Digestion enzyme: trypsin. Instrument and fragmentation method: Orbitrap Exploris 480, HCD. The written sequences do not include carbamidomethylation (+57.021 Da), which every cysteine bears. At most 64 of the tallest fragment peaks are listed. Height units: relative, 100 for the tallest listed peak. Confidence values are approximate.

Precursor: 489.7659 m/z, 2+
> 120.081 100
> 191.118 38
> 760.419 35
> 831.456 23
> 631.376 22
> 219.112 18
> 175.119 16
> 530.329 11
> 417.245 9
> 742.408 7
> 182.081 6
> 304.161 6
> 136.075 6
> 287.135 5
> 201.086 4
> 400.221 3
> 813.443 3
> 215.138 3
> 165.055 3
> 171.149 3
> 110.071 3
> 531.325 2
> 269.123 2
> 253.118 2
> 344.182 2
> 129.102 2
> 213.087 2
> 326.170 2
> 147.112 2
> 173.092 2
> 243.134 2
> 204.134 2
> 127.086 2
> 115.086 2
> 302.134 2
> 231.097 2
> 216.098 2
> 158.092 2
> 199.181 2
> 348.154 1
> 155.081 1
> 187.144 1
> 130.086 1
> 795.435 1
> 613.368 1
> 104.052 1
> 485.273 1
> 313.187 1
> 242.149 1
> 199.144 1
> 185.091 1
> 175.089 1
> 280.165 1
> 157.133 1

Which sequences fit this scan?
FAETLIER, 99%

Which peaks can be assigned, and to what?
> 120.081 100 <Imm-F>
> 191.118 38 <a2>
> 760.419 35 <y6>
> 831.456 23 <y7>
> 631.376 22 <y5>
> 219.112 18 <b2>
> 175.119 16 <y1>
> 530.329 11 <y4>
> 417.245 9 <y3>
> 742.408 7 <y6-H2O>
> 182.081 6 <?>
> 304.161 6 <y2>
> 136.075 6 <?>
> 287.135 5 <y2-NH3>
> 201.086 4 <int. AE>
> 400.221 3 <y3-NH3>
> 813.443 3 <y7-H2O>
> 215.138 3 <int. TL>
> 165.055 3 <?>
> 171.149 3 <?>
> 110.071 3 <?>
> 531.325 2 <?>
> 269.123 2 <?>
> 253.118 2 <?>
> 344.182 2 <int. ETL>
> 129.102 2 <?>
> 213.087 2 <int. ET-H2O>
> 326.170 2 <int. ETL-H2O>
> 147.112 2 <?>
> 173.092 2 <int. AE-CO>
> 243.134 2 <int. IE>
> 204.134 2 <?>
> 127.086 2 <?>
> 115.086 2 <?>
> 302.134 2 <int. AET>
> 231.097 2 <int. ET>
> 216.098 2 <?>
> 158.092 2 <y1-NH3>
> 199.181 2 <?>
> 348.154 1 <b3>
> 155.081 1 <?>
> 187.144 1 <int. TL-CO>
> 130.086 1 <?>
> 795.435 1 <?>
> 613.368 1 <y5-H2O>
> 104.052 1 <?>
> 485.273 1 <?>
> 313.187 1 <?>
> 242.149 1 <?>
> 199.144 1 <?>
> 185.091 1 <?>
> 175.089 1 <?>
> 280.165 1 <?>
> 157.133 1 <?>

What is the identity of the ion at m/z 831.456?
m/z: 831.456 | Ion: y7 | Description: the last 7 residues (AETLIER), charge 1+